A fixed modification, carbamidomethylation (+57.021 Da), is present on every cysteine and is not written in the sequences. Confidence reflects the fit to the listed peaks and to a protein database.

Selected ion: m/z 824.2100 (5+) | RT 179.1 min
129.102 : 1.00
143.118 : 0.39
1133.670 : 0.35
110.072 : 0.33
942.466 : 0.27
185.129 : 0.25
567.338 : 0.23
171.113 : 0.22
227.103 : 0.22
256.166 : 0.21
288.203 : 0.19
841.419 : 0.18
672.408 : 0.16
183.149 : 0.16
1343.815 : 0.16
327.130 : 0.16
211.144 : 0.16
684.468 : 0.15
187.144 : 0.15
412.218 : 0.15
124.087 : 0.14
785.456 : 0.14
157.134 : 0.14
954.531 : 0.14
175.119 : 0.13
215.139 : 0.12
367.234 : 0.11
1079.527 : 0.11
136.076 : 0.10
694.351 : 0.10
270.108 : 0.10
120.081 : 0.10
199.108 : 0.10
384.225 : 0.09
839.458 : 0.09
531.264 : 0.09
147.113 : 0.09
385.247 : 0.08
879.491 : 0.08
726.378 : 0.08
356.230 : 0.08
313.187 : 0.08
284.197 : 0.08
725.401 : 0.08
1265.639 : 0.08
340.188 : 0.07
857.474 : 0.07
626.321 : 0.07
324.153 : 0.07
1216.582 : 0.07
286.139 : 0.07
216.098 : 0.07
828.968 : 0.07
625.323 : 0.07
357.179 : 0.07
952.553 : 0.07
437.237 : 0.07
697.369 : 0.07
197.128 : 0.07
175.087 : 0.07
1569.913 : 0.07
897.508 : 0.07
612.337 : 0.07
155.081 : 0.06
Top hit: GILTLKYPMEHGIITNWDDM(ox)EKIWHHTFYNELR - 0.50; alternatively GILTLKYPM(ox)EHGIITNWDDMEKIWHHTFYNELR - 0.40
Localization is not certain.
Labelled peaks, taking the likeliest candidate: a2 at 143.118; H immonium at 110.072; y7 at 942.466; b2 at 171.113; y2 at 288.203; y6 at 841.419; y1 at 175.119; b4-H2O at 367.234; y8 at 1079.527; Y immonium at 136.076; y5 at 694.351; F immonium at 120.081; y8-H2O++ at 531.264; b4 at 385.247; b3 at 284.197; y9 at 1216.582; internal-NEL at 357.179

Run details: The sample derives from Homo sapiens. Recorded for this sample: material: peripheral blood mononuclear cells; treatment: untreated control; extract: cytoplasmic proteins; method: LC-MS/MS, Q Exactive. Protease used: trypsin. Which fragmentation method? HCD.